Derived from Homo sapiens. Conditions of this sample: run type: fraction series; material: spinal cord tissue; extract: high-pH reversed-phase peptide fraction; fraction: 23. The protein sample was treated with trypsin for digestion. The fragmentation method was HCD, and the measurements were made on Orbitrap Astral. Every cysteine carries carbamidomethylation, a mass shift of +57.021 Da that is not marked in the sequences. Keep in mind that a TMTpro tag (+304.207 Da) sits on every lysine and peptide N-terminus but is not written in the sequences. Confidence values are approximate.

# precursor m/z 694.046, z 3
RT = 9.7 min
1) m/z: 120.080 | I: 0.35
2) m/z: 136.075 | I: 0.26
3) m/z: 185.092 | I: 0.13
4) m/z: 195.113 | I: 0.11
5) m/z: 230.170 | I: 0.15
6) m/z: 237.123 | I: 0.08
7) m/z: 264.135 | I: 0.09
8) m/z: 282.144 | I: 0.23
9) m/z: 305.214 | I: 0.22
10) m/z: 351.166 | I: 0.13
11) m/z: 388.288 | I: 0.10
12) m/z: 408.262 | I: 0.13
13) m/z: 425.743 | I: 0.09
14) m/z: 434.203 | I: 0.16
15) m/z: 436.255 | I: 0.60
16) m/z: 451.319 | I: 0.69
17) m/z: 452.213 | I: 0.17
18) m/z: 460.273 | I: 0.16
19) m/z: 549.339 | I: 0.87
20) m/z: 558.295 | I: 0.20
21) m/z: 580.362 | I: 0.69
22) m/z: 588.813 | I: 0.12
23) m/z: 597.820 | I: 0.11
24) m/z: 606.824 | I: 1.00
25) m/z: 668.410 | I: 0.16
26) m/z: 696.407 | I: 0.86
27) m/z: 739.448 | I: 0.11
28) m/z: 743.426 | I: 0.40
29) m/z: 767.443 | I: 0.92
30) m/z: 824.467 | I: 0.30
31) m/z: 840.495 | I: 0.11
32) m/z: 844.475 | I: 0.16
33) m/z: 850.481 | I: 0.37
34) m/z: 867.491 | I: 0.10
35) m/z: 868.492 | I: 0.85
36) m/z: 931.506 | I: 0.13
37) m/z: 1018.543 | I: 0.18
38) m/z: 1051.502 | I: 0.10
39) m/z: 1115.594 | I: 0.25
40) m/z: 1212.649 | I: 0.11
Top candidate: MLFATPPSSTYEK (confidence 0.99)
Molecular formula: C83[13C]14H152N16[15N]4O27S
Share of listed intensity explained: 86%
Bonds covered: 12 of 12
Interpreted peaks:
| m/z | ion |
|---|---|
| 120.080 | immonium F |
| 136.075 | immonium Y |
| 185.092 | int. PS |
| 195.113 | int. PP |
| 264.135 | int. PPS-H2O |
| 282.144 | int. PPS |
| 305.214 | tag ion |
| 408.262 | a1+ |
| 436.255 | b1+ |
| 451.319 | y1+ |
| 549.339 | b2+ |
| 558.295 | y7++ |
| 580.362 | y2+ |
| 597.820 | y8-H2O++ |
| 606.824 | y8++ |
| 668.410 | a3+ |
| 696.407 | b3+ |
| 739.448 | a4+ |
| 743.426 | y3+ |
| 767.443 | b4+ |
| 840.495 | a5+ |
| 844.475 | y4+ |
| 850.481 | b5-H2O+ |
| 868.492 | b5+ |
| 931.506 | y5+ |
| 1018.543 | y6+ |
| 1115.594 | y7+ |
| 1212.649 | y8+ |